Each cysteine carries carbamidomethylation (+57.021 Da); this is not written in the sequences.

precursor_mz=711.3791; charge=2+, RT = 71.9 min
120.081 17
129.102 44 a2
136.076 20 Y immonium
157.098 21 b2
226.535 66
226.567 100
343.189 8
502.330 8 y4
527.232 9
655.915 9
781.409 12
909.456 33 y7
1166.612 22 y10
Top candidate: GVVGSIEYDEIIK - 0.90
Modified residues: none
Elemental formula: C64H104N14O22
Monoisotopic mass: 1420.7450 Da
Backbone bonds with an ion: 4 of 12
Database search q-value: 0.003
From protein: pullulanase (pulA, A0ABX5QSC7)
Residues: 630-642
Organism: Fervidobacterium changbaicum
Order not fixed by the main ion series: G1-V2, G4-I6, E7-D9, E10-K13

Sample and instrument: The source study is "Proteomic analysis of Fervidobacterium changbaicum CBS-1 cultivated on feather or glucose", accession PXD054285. Organism(s): Fervidobacterium changbaicum. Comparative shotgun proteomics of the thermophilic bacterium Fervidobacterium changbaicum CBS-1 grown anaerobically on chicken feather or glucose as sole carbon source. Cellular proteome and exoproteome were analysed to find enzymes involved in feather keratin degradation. Conditions of this sample: strain: CBS-1; genome: CP026721. Digestion: trypsin. Note that the instrument was Orbitrap Exploris 480.